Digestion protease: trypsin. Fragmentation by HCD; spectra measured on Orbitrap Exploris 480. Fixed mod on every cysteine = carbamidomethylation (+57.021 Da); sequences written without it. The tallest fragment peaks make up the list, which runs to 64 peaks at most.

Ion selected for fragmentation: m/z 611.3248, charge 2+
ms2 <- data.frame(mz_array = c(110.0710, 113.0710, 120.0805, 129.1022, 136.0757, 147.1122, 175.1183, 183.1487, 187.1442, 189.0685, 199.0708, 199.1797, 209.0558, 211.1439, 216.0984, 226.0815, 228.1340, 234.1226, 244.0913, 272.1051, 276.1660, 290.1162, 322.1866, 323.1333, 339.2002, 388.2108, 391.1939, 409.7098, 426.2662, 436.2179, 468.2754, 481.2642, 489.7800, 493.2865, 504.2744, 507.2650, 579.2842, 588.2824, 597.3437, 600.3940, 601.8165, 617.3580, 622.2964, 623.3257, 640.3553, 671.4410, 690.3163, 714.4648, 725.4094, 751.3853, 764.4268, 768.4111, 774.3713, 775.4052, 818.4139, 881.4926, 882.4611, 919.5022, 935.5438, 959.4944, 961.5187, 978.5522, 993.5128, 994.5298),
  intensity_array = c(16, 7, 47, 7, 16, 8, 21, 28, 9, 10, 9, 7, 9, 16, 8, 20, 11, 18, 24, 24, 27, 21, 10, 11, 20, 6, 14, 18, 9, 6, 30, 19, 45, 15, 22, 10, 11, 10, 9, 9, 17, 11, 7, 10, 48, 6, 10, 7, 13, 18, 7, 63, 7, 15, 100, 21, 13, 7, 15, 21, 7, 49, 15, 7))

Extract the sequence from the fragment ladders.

The 2+ precursor ion, m/z 611.3248, has neutral mass 1220.635 Da.

Here is the y series, read from the C-terminus and starting from water plus a proton (19.018):
y1 175.1183: +156.1005 = R
y2 322.1866: +147.0683 = F
y3 493.2865: +171.0999 = K(+43.01)
y4 640.3553: +147.0688 = F
y5 768.4111: +128.0558 = Q
y6 881.4926: +113.0815 = L/I
y7 978.5522: +97.0596 = P
MH+ - last y ion: 243.09 = perhaps D + Q, or E + N, or G + W (order unknown)

What the steps support is [243.09]PLQFK[+43.0058]FR; they leave the rest open. Leu and Ile weigh the same, so both are written L.

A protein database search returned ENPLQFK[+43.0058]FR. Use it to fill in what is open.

EN weighs 243.086, for the gap of 243.09.
Whole peptide: calculated 1220.630 Da, measured 1220.635.

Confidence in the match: 90%
Ion assignments: 120.0805 (imm(F)), 175.1183 (y1), 183.1487 (internal-PL-CO), 211.1439 (internal-PL), 216.0984 (a2), 226.0815 (b2-H2O), 244.0913 (b2), 322.1866 (y2), 323.1333 (b3-H2O), 339.2002 (internal-PLQ), 436.2179 (b4-H2O), 481.2642 (y7-NH3++), 489.7800 (y7++), 493.2865 (y3), 623.3257 (y4-NH3), 640.3553 (y4), 751.3853 (y5-NH3), 768.4111 (y5), 881.4926 (y6), 961.5187 (y7-NH3), 978.5522 (y7)